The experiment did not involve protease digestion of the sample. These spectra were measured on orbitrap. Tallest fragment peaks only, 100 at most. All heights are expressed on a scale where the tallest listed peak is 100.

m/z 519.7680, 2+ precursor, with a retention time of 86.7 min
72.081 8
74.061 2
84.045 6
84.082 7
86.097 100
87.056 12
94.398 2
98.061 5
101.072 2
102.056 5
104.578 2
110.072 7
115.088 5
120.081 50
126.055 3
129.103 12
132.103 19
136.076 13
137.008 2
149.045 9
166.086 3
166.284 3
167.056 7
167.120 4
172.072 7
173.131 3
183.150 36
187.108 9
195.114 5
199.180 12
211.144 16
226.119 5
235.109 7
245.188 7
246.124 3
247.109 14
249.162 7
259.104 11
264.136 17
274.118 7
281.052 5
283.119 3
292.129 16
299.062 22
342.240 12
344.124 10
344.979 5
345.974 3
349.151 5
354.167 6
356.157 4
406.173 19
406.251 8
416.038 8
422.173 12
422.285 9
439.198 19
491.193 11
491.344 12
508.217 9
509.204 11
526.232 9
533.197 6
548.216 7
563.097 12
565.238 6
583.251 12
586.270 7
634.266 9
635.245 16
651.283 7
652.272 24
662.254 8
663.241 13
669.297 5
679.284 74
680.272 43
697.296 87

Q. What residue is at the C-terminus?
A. Residue: leucine or isoleucine (L/I).

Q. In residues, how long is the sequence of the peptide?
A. It has 9 residues.

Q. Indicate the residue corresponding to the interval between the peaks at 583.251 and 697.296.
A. The two peaks differ by 114.045; this matches asparagine (N), residue mass 114.043.

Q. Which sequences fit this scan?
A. QYFSGNPLL
Confidence in the match: 0.99

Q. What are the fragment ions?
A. 132.103 is y1+; 245.188 is y2+; 342.240 is y3+; 292.129 is b2+; 439.198 is b3+; 526.232 is b4+; 583.251 is b5+; 697.296 is b6+; 274.118 is b2-H2O+; 422.173 is b3-NH3+; 508.217 is b4-H2O+; 509.204 is b4-NH3+; 565.238 is b5-H2O+; 679.284 is b6-H2O+; 680.272 is b6-NH3+; 101.072 is a1+; 264.136 is a2+; 669.297 is a6+; 172.072 is int GN; 183.150 is int PL-CO; 211.144 is int PL; 235.109 is int FS; 259.104 is int SGN; 356.157 is int SGNP; 406.173 is int FSGN; 84.045 is imm(Q-NH3); 86.097 is imm(L/I); 87.056 is imm(N); 120.081 is imm(F); 136.076 is imm(Y)

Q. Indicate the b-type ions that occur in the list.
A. b2, b3, b4, b5 and b6.

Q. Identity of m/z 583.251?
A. The m/z 583.251 peak is b5+, meaning the first 5 residues (QYFSG), charge 1+.

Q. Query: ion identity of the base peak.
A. At m/z 86.097 the ion is imm(L/I), which denotes the immonium ion of leucine or isoleucine.

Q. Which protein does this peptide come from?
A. Homeobox protein Hox-C11 (HOXC11, O43248), residues 296 to 304.